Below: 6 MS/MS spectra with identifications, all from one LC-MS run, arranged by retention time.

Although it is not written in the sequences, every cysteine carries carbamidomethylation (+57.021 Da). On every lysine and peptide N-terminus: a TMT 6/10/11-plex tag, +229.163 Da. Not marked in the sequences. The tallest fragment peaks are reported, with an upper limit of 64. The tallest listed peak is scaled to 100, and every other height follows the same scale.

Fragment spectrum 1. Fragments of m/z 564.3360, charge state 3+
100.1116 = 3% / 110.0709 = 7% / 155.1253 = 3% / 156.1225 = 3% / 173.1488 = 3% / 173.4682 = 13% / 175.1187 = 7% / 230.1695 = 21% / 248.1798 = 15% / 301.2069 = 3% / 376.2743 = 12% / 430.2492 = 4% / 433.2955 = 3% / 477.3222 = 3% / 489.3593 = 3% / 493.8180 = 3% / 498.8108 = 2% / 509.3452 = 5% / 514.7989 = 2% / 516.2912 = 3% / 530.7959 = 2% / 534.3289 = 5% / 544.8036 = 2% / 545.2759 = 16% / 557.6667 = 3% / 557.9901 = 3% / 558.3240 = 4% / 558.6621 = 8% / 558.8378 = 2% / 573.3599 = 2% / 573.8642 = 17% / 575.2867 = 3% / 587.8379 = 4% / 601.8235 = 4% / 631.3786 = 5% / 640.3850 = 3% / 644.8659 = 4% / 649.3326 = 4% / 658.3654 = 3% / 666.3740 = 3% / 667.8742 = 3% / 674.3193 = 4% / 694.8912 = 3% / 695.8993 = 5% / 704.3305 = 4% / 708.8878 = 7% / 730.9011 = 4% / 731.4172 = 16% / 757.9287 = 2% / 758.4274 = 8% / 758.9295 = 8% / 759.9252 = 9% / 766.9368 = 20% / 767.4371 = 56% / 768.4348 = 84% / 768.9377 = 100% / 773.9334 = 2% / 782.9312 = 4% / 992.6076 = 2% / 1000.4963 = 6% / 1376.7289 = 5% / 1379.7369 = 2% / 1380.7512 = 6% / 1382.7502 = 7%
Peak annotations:
230.1695,tag ion
301.2069,b1
376.2743,y1
430.2492,b2
489.3593,y2
509.3452,y5++
516.2912,b5++
544.8036,b6++
545.2759,b3
558.6621,precursor-NH3+++
573.8642,y6++
601.8235,b7++
631.3786,y7++
658.3654,b8++
674.3193,b4
695.8993,y8++
Proposed peptides:
  AEDEKGNLK (near certain)

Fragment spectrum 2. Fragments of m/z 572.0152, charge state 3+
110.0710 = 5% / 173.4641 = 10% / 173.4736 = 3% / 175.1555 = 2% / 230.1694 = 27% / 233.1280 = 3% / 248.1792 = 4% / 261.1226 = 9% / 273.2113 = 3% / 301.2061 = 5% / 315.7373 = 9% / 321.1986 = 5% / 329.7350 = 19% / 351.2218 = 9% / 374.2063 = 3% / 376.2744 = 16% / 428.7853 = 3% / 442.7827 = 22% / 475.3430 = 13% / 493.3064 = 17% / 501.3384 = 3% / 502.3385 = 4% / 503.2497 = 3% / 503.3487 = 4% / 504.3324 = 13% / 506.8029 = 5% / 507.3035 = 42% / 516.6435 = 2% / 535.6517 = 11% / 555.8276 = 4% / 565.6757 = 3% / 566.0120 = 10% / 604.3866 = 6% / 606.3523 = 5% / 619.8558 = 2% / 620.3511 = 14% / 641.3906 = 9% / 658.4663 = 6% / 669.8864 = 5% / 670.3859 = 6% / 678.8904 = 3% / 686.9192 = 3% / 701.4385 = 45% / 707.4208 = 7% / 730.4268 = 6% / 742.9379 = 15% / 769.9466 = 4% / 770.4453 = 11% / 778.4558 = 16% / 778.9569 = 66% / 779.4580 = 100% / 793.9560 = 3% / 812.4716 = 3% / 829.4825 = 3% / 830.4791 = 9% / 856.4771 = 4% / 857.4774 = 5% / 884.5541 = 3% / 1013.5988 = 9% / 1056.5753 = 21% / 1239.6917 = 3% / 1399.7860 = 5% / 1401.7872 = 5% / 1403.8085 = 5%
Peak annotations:
230.1694,tag ion
273.2113,a1
301.2061,b1
329.7350,b2++
351.2218,y4++
376.2744,y1
442.7827,b4++
475.3430,y2
507.3035,b5++
555.8276,b6++
566.0120,precursor-H2O+++
604.3866,y3
620.3511,b7++
658.4663,b2
669.8864,b8++
670.3859,b8++ M+1
701.4385,y4
707.4208,y8++
812.4716,y5-H2O
830.4791,y5
884.5541,b4
1013.5988,b5
1056.5753,y7
1239.6917,b7
Proposed peptides:
  AKPEEPEVK (near certain)

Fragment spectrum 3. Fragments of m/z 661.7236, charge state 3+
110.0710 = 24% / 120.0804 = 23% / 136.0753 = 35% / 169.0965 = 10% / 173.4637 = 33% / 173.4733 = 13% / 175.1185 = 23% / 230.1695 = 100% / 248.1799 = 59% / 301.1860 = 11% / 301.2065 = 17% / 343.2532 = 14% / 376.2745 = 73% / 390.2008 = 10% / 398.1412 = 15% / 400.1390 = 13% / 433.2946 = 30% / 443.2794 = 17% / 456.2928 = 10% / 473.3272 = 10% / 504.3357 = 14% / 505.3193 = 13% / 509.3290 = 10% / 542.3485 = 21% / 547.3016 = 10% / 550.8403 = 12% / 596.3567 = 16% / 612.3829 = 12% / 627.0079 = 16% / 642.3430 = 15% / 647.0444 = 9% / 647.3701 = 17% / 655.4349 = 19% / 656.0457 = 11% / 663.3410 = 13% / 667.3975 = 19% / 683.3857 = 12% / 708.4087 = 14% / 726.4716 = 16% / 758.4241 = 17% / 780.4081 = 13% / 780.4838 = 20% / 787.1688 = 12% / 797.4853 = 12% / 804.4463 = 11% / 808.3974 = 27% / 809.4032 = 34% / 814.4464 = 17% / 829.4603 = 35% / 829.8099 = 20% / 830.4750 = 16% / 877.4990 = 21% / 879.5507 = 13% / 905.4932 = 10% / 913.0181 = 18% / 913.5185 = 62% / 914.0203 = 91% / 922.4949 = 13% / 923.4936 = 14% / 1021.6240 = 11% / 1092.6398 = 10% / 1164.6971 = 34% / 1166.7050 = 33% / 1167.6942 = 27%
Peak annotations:
136.0753,immonium Y
230.1695,tag ion
376.2745,y1
390.2008,b1
505.3193,y2
656.0457,precursor-NH3+++
683.3857,b7++
797.4853,y9++
804.4463,b9++
Proposed peptides:
  CVYENLKLEK (very likely)
Apparently also in the isolation window: AAAVLAYGK/2 at m/z 661.41, with y2 433.2946, b3 443.2794, b4 542.3485, y3 596.3567, b5 655.4349, y4 667.3975, b6 726.4716, y5 780.4838, y6 879.5507, y8 1021.6240

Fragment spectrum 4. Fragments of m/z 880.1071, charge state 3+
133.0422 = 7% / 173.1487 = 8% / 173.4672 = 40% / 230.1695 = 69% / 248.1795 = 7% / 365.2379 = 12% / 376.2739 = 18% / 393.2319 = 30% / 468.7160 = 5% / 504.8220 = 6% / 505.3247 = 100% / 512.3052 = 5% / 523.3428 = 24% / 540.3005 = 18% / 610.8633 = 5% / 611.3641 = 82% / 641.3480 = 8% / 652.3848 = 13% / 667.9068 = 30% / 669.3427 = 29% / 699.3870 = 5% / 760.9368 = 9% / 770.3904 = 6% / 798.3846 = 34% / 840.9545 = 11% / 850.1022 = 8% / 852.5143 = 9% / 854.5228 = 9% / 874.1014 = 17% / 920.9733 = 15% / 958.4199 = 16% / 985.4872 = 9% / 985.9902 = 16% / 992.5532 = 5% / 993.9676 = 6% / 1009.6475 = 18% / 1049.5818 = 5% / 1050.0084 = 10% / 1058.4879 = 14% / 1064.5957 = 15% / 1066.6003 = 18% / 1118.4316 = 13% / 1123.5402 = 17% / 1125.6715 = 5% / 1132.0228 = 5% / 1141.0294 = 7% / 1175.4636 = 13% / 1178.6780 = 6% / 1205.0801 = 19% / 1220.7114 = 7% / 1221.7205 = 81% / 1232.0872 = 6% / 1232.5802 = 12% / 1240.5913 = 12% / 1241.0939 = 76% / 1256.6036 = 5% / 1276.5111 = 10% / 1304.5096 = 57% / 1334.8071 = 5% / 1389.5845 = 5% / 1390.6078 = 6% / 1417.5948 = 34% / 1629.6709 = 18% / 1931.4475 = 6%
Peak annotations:
133.0422,immonium C(cam)
230.1695,tag ion
365.2379,a1
376.2739,y1
393.2319,b1
505.3247,y4++
512.3052,a2
523.3428,y2
540.3005,b2
611.3641,y6++
641.3480,a3
652.3848,y3
667.9068,y7++
669.3427,b3
699.3870,int PDKE
760.9368,y9++
770.3904,a4
798.3846,b4
840.9545,y10++
874.1014,precursor-H2O+++
920.9733,y11++
958.4199,b5
985.4872,y12++
985.9902,y12++ M+1
993.9676,b12++
1009.6475,y4
1050.0084,y13++
1058.4879,b13++
1123.5402,y14++
1132.0228,b14++
1175.4636,b7
1221.7205,y6
1276.5111,a8
1304.5096,b8
1334.8071,y7
1417.5948,b9
1629.6709,b11
Proposed peptides:
  YFEECCGEIPDKEFK (near certain)

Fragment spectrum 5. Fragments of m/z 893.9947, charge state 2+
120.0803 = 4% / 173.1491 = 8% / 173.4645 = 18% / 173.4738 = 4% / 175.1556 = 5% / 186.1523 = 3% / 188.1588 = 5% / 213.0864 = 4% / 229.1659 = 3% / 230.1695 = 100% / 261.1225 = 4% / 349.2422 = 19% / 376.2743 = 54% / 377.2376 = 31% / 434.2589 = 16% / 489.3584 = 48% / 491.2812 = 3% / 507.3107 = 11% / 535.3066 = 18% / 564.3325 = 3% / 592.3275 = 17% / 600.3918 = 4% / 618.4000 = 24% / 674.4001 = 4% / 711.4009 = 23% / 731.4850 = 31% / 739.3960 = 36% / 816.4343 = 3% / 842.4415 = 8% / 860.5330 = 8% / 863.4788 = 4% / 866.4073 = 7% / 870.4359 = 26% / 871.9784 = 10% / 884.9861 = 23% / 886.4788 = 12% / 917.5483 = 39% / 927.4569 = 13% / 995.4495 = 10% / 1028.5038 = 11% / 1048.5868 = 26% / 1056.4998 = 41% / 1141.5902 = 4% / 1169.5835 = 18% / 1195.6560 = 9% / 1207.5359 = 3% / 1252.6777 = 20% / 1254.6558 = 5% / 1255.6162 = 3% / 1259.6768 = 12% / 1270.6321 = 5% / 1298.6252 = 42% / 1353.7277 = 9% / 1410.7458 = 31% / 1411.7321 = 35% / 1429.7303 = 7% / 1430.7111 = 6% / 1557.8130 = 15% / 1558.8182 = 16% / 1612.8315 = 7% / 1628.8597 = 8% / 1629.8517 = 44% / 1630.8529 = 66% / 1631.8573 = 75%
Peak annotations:
120.0803,immonium F
230.1695,tag ion
349.2422,a1
376.2743,y1
377.2376,b1
434.2589,b2
489.3584,y2
507.3107,a3
535.3066,b3
564.3325,a4
592.3275,b4
600.3918,y3-H2O
618.4000,y3
711.4009,a5
731.4850,y4
739.3960,b5
842.4415,a6
860.5330,y5
870.4359,b6
884.9861,precursor-H2O++
917.5483,y6
927.4569,b7
1028.5038,a8
1048.5868,y7
1056.4998,b8
1141.5902,a9
1169.5835,b9
1195.6560,y8
1252.6777,y9
1270.6321,a10
1298.6252,b10
1353.7277,y10
1410.7458,y11
Proposed peptides:
  FGTGFMGELELK (near certain)

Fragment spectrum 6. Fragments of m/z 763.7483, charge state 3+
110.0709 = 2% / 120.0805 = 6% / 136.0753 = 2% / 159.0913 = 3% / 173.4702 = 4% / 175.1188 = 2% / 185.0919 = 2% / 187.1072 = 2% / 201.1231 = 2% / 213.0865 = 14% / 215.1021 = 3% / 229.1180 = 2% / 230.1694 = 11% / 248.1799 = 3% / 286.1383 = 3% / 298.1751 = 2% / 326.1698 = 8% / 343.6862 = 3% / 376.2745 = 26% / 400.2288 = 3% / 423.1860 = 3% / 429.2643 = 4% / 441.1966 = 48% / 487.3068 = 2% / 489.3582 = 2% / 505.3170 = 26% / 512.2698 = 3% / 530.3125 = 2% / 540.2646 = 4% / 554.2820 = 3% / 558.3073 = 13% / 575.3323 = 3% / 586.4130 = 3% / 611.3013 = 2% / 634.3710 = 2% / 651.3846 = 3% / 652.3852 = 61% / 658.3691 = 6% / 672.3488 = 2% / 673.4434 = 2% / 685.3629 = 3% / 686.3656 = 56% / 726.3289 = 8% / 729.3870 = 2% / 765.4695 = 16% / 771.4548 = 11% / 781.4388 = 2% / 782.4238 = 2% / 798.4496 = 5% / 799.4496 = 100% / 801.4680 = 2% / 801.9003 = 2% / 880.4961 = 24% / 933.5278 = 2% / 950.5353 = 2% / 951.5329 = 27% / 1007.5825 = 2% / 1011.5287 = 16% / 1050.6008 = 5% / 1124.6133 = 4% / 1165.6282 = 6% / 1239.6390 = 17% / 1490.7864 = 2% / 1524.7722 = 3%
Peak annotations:
120.0805,immonium F
185.0919,int PD-CO
187.1072,int DV-CO
201.1231,int DL-CO
213.0865,int PD
215.1021,int DV
229.1180,int DL
230.1694,tag ion
286.1383,int DVA
326.1698,int LPD
376.2745,y1
429.2643,b3
441.1966,int PDLD
487.3068,y2-H2O
505.3170,y2
530.3125,a4
540.2646,int PDLDV
558.3073,b4
611.3013,int PDLDVA
634.3710,y3-H2O
652.3852,y3
658.3691,a5
686.3656,b5
765.4695,y4
771.4548,a6
781.4388,b6-H2O
782.4238,b6-NH3
799.4496,b6
880.4961,y5
933.5278,y6-H2O
951.5329,y6
1011.5287,b8
1050.6008,y7
1124.6133,b9
1165.6282,y8
1239.6390,b10
1490.7864,y11
1524.7722,b13
Proposed peptides:
  AGAEQLPDLDVADIFEK (near certain)

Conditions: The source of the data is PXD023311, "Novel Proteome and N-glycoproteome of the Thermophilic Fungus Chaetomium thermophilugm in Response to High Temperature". The sample originates from Thermochaetoides thermophila. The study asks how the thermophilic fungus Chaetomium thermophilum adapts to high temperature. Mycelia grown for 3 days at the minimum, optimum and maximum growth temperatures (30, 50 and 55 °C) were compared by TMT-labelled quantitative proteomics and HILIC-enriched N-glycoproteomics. Sample conditions: strain: CGMCC 3.17990; material: mycelium; medium: CCM medium; time: 3 days growth; temperature: 30, 50 and 55 °C mixed in one TMT set; fraction: 10. Protease used: trypsin. Run on Q Exactive Plus, fragmented with HCD.